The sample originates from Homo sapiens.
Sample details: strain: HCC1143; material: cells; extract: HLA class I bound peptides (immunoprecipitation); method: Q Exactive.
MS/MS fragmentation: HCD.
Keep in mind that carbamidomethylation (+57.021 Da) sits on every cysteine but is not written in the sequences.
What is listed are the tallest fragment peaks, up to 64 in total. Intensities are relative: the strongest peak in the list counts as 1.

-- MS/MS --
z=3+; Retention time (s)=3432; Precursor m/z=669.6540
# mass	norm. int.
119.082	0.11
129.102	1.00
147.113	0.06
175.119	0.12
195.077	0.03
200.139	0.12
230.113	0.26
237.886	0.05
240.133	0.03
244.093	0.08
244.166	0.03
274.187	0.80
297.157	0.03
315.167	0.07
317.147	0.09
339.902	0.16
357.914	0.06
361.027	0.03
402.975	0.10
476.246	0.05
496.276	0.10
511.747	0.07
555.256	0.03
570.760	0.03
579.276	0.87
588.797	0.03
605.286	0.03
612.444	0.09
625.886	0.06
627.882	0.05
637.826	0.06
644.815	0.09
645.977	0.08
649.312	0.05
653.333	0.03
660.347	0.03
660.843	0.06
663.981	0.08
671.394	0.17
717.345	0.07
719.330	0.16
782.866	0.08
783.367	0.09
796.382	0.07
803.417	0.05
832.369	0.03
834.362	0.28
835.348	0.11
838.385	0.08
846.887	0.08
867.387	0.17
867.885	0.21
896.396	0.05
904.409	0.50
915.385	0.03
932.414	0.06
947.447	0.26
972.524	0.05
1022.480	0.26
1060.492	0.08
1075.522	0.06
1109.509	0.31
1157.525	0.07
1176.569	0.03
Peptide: AKDQMEQTKIDNESDVR
Confidence: near certain, 99%
Competing matches: none close
Calculated monoisotopic mass: 2005.9375 Da | Precursor mass error: +1.3 ppm | Share of listed intensity explained: 46% | Bond coverage: 14 of 16 | Protein: Disks large-associated protein 5 (DLGAP5, Q15398) | Protein positions: 157-173 | Species: Homo sapiens | Residues whose order the peaks leave open: E6-Q7, S14-D15
Marked peaks:
| m/z | ion |
|---|---|
| 175.119 | y1 +R |
| 274.187 | y2 +V |
| 476.246 | y4 +SD |
| 605.286 | y5 +E |
| 719.330 | y6 +N |
| 834.362 | y7 +D |
| 947.447 | y8 +I |
| 588.797 | y10++ +TK |
| 717.345 | y12++ +EQ |
| 782.866 | y13++ +M |
| 846.887 | y14++ +Q |
| 904.409 | y15++ +D |
| 645.977 | y16+++ +K |
| 200.139 | b2 +AK |
| 315.167 | b3 +D |
| 932.414 | b8 |
| 644.815 | b11++ +KID |
| 867.387 | b15++ |
| 230.113 | y4-NH3++ |
| 838.385 | y14-NH3++ |
| 297.157 | b3-H2O |
| 915.385 | b8-NH3 |
| 663.981 | p-NH3+++ |
| 244.093 | int(DQ) |
| 783.367 | y13++ isotope |
| 867.885 | b15++ isotope |